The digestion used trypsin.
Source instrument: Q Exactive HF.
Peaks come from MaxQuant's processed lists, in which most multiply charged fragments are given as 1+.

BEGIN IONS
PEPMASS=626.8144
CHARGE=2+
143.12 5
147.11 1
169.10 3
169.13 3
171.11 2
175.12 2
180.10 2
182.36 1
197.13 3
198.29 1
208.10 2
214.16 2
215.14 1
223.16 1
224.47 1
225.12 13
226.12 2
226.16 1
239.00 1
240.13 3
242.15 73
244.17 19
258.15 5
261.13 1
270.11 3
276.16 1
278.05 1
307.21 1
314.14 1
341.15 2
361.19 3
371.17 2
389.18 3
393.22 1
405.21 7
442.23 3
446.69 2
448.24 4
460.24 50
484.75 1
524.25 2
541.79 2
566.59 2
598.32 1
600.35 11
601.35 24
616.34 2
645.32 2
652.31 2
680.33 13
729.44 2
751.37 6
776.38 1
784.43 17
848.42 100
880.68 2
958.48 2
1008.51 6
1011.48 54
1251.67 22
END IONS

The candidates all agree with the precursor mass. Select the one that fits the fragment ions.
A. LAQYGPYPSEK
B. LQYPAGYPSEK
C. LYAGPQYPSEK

Answer: B
Count the b and y ions that match: 3 for A, 9 for B and 6 for C.

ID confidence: confident
Fragment ions: 147.11 y1, 169.10 int. PA, 214.16 a2, 225.12 b2-NH3, 226.12 int. PAG, 242.15 b2, 258.15 y2-H2O, 276.16 y2, 314.14 int. PSE, 389.18 int. QYP, 405.21 b3, 442.23 y4-H2O, 460.24 y4, 680.33 y6, 751.37 y7, 848.42 y8, 1011.48 y9